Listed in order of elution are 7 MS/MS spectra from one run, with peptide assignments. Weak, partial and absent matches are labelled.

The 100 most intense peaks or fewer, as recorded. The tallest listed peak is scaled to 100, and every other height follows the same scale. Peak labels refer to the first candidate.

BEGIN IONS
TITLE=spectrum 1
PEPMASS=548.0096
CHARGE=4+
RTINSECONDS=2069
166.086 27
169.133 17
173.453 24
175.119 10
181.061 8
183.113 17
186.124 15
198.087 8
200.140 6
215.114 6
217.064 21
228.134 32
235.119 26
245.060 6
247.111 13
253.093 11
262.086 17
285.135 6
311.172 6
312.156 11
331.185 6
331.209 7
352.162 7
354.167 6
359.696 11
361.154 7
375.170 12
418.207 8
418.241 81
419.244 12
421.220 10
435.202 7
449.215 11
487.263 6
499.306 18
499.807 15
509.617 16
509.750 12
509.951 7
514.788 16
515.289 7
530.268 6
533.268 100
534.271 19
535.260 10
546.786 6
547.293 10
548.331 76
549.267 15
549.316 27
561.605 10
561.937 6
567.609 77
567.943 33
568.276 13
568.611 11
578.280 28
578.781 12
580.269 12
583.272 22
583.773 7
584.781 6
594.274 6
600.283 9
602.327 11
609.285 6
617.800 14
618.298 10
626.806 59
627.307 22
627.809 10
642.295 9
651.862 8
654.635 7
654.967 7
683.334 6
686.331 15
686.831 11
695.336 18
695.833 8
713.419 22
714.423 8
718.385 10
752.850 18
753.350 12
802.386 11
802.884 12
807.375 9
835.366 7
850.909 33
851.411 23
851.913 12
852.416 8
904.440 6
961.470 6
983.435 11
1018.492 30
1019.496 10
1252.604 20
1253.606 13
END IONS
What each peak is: 175.119 y1 | 186.124 int. GK | 200.140 a3 | 215.114 y2-NH3 | 228.134 b3 | 235.119 int. HP | 247.111 int. VM(ox) | 253.093 int. DH | 262.086 int. M(ox)N | 311.172 b4-CH4SO | 312.156 int. PVD | 331.185 y6++ | 331.209 y3 | 352.162 int. VDH | 359.696 y7++ | 361.154 int. VM(ox)N | 375.170 b4 | 418.207 y13+++ | 418.241 y4 | 419.244 y4 13C | 449.215 int. PVDH | 509.750 y11++ | 533.268 y5 | 534.271 y5 13C | 535.260 y16+++ | 567.609 y17+++ | 567.943 y17+++ 13C | 568.276 y17+++ 13C2 | 568.611 y17+++ 13C3 | 578.280 y12++ | 578.781 y12++ 13C | 617.800 y13-H2O++ | 618.298 y13-H2O++ 13C | 626.806 y13++ | 627.307 y13++ 13C | 627.809 y13++ 13C2 | 654.635 y19+++ | 654.967 y19+++ 13C | 686.331 y14-H2O++ | 686.831 y14-H2O++ 13C | 695.336 y14++ | 695.833 y14++ 13C | 718.385 y7 | 752.850 y15++ | 753.350 y15++ 13C | 802.386 y16++ | 802.884 y16++ 13C | 850.909 y17++ | 851.411 y17++ 13C | 851.913 y17++ 13C2 | 852.416 y17++ 13C3 | 961.470 y10 | 1018.492 y11 | 1019.496 y11 13C | 1252.604 y13 | 1253.606 y13 13C
Proposed sequence: GAVM(ox)NPVDHPHGGGEGKN(deam)SVGR
Confidence in the match: 0.99
Modified residues: oxidation on M4 and deamidation on N18
Monoisotopic mass: 2188.0080 Da
Precursor error: +0.6 ppm
Taxon: Fusobacterium nucleatum

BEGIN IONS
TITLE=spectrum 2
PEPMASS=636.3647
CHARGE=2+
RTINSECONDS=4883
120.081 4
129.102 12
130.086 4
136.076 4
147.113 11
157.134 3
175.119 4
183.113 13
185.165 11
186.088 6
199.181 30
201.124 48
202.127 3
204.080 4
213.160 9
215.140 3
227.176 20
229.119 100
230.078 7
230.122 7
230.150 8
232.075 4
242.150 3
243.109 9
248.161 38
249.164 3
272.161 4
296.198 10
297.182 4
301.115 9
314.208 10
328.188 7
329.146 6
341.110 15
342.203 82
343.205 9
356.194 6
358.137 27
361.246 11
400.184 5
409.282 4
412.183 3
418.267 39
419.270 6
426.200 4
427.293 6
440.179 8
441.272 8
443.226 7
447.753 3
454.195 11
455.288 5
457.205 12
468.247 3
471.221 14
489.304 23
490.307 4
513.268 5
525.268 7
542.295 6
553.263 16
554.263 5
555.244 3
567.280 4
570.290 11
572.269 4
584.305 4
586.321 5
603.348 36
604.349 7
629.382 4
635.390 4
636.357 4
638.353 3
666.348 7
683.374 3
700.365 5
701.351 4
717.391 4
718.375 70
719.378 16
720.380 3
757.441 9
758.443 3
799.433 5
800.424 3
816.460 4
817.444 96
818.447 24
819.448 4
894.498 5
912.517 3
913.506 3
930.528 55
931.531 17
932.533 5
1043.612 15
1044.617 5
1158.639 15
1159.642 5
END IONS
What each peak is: 129.102 y1-H2O | 130.086 y1-NH3 | 147.113 y1 | 185.165 int. LV-CO | 186.088 int. NA | 199.181 int. IL-CO | 201.124 a2 | 202.127 a2 13C | 213.160 int. LV | 215.140 int. IT | 227.176 int. IL | 229.119 b2 | 230.078 int. N(deam)N | 230.122 b2 13C | 230.150 y2-H2O | 242.150 int. AGI | 243.109 int. NAG | 248.161 y2 | 249.164 y2 13C | 272.161 int. GIT | 301.115 int. N(deam)NA | 314.208 a3 | 328.188 int. LVN(deam) | 329.146 int. VN(deam)N | 342.203 b3 | 343.205 b3 13C | 356.194 int. NAGI | 358.137 int. N(deam)NAG | 361.246 y3 | 400.184 int. VN(deam)NA | 418.267 y4 | 419.270 y4 13C | 427.293 a4 | 441.272 int. DILV | 455.288 b4 | 489.304 y5 | 490.307 y5 13C | 586.321 y6-NH3 | 603.348 y6 | 604.349 y6 13C | 700.365 y7-H2O | 701.351 y7-NH3 | 718.375 y7 | 719.378 y7 13C | 720.380 y7 13C2 | 799.433 y8-H2O | 800.424 y8-NH3 | 817.444 y8 | 818.447 y8 13C | 819.448 y8 13C2 | 912.517 y9-H2O | 913.506 y9-NH3 | 930.528 y9 | 931.531 y9 13C | 932.533 y9 13C2 | 1043.612 y10 | 1044.617 y10 13C | 1158.639 y11 | 1159.642 y11 13C
Proposed sequence: IDILVN(deam)NAGITK
Confidence in the match: 0.98
Modified residues: deamidation on N6
Monoisotopic mass: 1270.7133 Da
Precursor error: +1.2 ppm
Taxon: Fusobacterium nucleatum

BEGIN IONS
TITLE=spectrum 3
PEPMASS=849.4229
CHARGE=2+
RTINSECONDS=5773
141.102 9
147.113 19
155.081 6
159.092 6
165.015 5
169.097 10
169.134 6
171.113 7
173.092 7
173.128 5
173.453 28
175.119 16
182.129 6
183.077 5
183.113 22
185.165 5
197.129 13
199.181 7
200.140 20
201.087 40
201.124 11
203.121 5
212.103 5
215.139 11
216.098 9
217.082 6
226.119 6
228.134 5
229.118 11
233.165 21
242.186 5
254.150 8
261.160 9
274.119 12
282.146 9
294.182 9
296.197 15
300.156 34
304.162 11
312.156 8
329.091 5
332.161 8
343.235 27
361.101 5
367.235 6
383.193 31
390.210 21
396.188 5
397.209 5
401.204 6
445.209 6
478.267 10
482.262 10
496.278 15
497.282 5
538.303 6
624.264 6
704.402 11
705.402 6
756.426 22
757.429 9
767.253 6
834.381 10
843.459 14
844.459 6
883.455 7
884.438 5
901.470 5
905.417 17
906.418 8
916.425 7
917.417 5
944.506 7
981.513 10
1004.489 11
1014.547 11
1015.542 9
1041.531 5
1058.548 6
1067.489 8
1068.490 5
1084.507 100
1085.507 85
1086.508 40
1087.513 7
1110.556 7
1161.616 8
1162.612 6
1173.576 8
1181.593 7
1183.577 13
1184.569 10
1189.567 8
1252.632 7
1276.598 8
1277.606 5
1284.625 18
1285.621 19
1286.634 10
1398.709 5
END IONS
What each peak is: 173.092 a2 | 175.119 y1 | 183.077 b2-H2O | 201.087 b2 | 282.146 b3-H2O | 300.156 b3 | 332.161 int. PAY | 390.210 y3 | 496.278 b5-H2O | 497.282 b5-H2O 13C | 916.425 y7 | 944.506 b9 | 1067.489 y9-NH3 | 1068.490 y9-NH3 13C | 1084.507 y9 | 1085.507 y9 13C | 1086.508 y9 13C2 | 1087.513 y9 13C3 | 1183.577 y10 | 1284.625 y11 | 1285.621 y11 13C | 1286.634 y11 13C2
Proposed sequence: EAVITVPAYFTDSQR isolated at M+1
Confidence in the match: 0.90
Modified residues: none
Monoisotopic mass: 1695.8468 Da
Taxon: Fusobacterium nucleatum

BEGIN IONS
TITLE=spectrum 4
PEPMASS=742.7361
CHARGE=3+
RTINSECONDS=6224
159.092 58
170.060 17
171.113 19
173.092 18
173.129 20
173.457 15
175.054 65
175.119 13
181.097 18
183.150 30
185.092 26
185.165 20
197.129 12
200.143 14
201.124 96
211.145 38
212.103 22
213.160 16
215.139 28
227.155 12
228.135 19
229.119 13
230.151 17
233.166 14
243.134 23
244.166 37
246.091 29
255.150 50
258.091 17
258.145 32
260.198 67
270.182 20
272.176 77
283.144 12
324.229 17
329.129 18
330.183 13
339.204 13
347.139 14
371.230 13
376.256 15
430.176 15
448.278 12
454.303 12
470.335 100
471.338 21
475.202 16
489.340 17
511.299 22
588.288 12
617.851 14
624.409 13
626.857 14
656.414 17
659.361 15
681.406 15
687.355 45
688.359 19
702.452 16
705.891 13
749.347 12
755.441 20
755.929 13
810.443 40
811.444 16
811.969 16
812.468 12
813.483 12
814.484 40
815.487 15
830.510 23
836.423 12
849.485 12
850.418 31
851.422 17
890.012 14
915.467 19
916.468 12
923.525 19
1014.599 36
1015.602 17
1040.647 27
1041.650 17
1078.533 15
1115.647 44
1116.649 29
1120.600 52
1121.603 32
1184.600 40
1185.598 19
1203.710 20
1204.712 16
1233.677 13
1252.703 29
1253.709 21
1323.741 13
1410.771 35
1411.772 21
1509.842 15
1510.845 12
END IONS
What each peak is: 159.092 immonium W | 175.054 b2 | 227.155 y4-NH3++ | 246.091 b3 | 258.145 int. TGV | 260.198 y2 | 270.182 int. GVI | 324.229 int. PIL | 329.129 b4-H2O | 347.139 b4 | 371.230 int. TGVI | 430.176 b5-H2O | 470.335 y4 | 471.338 y4 13C | 617.851 y11-H2O++ | 626.857 y11++ | 656.414 y5 | 705.891 y13++ | 811.969 y15++ | 812.468 y15++ 13C | 814.484 y7 | 815.487 y7 13C | 890.012 y17++ | 1014.599 y9 | 1015.602 y9 13C | 1115.647 y10 | 1116.649 y10 13C | 1252.703 y11 | 1253.709 y11 13C | 1323.741 y12 | 1410.771 y13 | 1411.772 y13 13C | 1509.842 y14 | 1510.845 y14 13C
Proposed sequence: ACATTGVIVSAHTSLGTWPILK
Confidence in the match: 0.99
Modified residues: none
Monoisotopic mass: 2225.1878 Da
Precursor error: -0.6 ppm
Taxon: Fusobacterium nucleatum

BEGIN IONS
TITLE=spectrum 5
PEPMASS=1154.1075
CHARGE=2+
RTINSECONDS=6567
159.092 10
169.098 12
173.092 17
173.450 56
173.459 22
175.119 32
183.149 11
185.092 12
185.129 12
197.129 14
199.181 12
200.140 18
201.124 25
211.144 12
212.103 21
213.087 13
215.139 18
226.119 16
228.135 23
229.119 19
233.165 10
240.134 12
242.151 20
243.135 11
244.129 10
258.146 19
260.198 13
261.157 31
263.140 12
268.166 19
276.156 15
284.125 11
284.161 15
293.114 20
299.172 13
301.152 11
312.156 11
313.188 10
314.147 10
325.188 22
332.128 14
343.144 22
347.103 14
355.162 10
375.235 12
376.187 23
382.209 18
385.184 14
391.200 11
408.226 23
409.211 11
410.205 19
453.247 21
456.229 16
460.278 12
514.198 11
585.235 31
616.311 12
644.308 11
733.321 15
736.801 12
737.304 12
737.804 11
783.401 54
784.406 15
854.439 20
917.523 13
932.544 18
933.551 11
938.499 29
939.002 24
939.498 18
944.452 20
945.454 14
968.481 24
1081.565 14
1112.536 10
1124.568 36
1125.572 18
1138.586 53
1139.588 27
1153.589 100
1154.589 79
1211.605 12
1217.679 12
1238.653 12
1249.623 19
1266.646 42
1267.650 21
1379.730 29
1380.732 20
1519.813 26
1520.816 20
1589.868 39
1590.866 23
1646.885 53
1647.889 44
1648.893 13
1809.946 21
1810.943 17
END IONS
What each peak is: 175.119 y1 | 185.129 b2 | 242.151 b3 | 268.166 int. GPI | 299.172 int. IQG | 313.188 b4 | 314.147 int. AGAN | 375.235 y3 | 382.209 int. NAPV | 410.205 b5-NH3 | 644.308 b7-NH3 | 783.401 y7 | 784.406 y7 13C | 854.439 y8 | 968.481 y9 | 1081.565 y10 | 1138.586 y11 | 1139.588 y11 13C | 1249.623 y12-NH3 | 1266.646 y12 | 1267.650 y12 13C | 1379.730 y13 | 1380.732 y13 13C | 1589.868 y15 | 1590.866 y15 13C | 1646.885 y16 | 1647.889 y16 13C | 1648.893 y16 13C2 | 1809.946 y17 | 1810.943 y17 13C
Proposed sequence: LAGANAYGPIIQGLNAPVN(-nh3)DLSR
Confidence in the match: 0.70

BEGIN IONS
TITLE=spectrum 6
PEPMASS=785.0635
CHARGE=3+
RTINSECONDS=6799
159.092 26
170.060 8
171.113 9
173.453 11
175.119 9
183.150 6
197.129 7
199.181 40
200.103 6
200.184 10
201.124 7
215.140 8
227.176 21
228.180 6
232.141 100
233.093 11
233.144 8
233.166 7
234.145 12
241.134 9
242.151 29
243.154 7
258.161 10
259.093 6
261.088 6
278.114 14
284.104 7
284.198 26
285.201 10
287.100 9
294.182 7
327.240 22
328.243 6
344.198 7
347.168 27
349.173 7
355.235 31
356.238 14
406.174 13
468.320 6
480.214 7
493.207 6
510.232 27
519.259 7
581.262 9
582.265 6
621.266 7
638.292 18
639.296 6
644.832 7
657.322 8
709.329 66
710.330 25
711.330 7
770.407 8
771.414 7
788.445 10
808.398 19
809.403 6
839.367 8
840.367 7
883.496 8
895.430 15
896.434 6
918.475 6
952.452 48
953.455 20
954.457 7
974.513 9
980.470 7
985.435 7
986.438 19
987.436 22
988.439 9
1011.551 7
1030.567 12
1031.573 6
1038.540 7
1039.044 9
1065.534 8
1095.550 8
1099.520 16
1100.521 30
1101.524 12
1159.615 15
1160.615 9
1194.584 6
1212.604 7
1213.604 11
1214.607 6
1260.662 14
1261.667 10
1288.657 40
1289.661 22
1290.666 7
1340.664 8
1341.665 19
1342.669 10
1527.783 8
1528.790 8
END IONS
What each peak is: 171.113 int. LG | 175.119 y1 | 199.181 int. LL-CO | 200.103 int. AQ | 200.184 int. LL-CO 13C | 227.176 int. LL | 228.180 int. LL 13C | 232.141 y2 | 233.144 y2 13C | 242.151 int. QL | 243.154 int. QL 13C | 259.093 int. EE | 261.088 b2-NH3 | 278.114 b2 | 347.168 y3 | 355.235 int. QLL | 356.238 int. QLL 13C | 406.174 b3 | 493.207 y4-NH3 | 510.232 y4 | 519.259 b4 | 621.266 y5-NH3 | 638.292 y5 | 639.296 y5 13C | 644.832 b10++ | 709.329 y6 | 710.330 y6 13C | 711.330 y6 13C2 | 788.445 b6 | 808.398 y7 | 809.403 y7 13C | 895.430 y8 | 896.434 y8 13C | 952.452 y9 | 953.455 y9 13C | 954.457 y9 13C2 | 974.513 y17++ | 1030.567 b8 | 1031.573 b8 13C | 1038.540 y18++ | 1039.044 y18++ 13C | 1065.534 y10 | 1159.615 b9 | 1160.615 b9 13C | 1194.584 y11 | 1260.662 a10 | 1261.667 a10 13C | 1288.657 b10 | 1289.661 b10 13C | 1290.666 b10 13C2 | 1527.783 b13-H2O | 1528.790 b13-H2O 13C
Proposed sequence: YNQLLRIEEELGSVAQYN(deam)GR
Confidence in the match: 0.99
Modified residues: deamidation on N18
Monoisotopic mass: 2352.1710 Da
Precursor error: -1.0 ppm
Taxon: Fusobacterium nucleatum

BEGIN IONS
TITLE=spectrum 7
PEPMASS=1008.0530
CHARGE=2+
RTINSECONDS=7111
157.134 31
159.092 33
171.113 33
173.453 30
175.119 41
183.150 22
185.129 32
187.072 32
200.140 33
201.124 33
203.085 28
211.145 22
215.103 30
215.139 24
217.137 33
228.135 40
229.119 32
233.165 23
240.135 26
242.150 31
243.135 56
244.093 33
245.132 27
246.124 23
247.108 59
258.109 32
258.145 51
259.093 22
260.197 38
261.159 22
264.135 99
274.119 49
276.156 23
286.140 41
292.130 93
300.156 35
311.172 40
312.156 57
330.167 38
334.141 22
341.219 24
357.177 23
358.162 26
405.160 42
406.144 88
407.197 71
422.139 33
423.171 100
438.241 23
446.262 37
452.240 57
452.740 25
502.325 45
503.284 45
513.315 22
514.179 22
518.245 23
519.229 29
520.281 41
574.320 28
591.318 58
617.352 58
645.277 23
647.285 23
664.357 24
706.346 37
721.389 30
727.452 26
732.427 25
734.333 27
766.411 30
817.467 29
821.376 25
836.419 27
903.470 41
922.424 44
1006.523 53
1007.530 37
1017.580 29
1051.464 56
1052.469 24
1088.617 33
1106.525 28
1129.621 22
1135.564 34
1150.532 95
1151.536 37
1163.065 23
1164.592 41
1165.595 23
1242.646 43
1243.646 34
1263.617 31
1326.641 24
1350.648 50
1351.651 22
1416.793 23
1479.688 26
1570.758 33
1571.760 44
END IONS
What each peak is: 242.150 b3 | 260.197 y2 | 502.325 y4 | 617.352 y5 | 817.467 y7 | 1017.580 y9 | 1088.617 y10 | 1416.793 y13
Proposed sequence: AGIEEVSQLASLSLN(deam)ELLK
Confidence in the match: 0.80

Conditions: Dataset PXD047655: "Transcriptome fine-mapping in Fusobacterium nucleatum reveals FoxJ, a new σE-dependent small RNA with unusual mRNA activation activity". Organism of origin: Fusobacterium nucleatum subsp. nucleatum ATCC 23726. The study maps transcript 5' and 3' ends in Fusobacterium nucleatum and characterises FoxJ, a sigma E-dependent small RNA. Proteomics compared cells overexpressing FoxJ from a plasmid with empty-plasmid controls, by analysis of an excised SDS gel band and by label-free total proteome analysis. Digestion of the proteins employed trypsin. Acquired on Orbitrap Fusion with HCD.